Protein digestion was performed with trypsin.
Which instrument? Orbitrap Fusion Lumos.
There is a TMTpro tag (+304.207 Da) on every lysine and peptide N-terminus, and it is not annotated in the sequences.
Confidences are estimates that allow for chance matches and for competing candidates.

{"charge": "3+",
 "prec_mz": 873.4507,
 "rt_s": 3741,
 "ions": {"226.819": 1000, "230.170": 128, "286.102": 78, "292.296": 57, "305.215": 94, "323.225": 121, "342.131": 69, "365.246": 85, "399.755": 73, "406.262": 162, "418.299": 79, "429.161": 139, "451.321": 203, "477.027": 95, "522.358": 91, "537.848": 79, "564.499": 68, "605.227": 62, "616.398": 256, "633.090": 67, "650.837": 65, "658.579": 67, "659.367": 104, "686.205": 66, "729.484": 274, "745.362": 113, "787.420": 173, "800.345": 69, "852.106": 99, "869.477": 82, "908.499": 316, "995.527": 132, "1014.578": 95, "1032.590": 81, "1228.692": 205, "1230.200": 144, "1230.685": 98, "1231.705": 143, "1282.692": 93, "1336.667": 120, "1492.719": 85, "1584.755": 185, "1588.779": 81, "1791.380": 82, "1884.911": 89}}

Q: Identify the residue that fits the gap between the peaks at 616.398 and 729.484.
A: Peak-to-peak difference 113.086; matches leucine or isoleucine (L/I), residue mass 113.084.

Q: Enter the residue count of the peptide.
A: Number of residues: 19.

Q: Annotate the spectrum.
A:
  908.50 y6
  729.48 b4
  616.40 b3
  451.32 y1
  406.26 b1
  429.16 int(SPDE)
  995.53 y7
  1336.67 y10
  1014.58 b7-H2O
  305.22 cleaved tag
  1282.69 b9
  522.36 y2
  1032.59 b7
  342.13 int(PDE)

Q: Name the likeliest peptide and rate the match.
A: TPIISESYSPDESPSSDAK - 99%

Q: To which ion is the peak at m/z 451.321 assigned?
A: The ion y1 gives the peak at m/z 451.321; it corresponds to the last residue (K), charge 1+.

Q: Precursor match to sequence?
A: Taking 873.4491 as the calculated m/z, the error equals +1.8 ppm.

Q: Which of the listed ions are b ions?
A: b1, b3, b4, b7 and b9.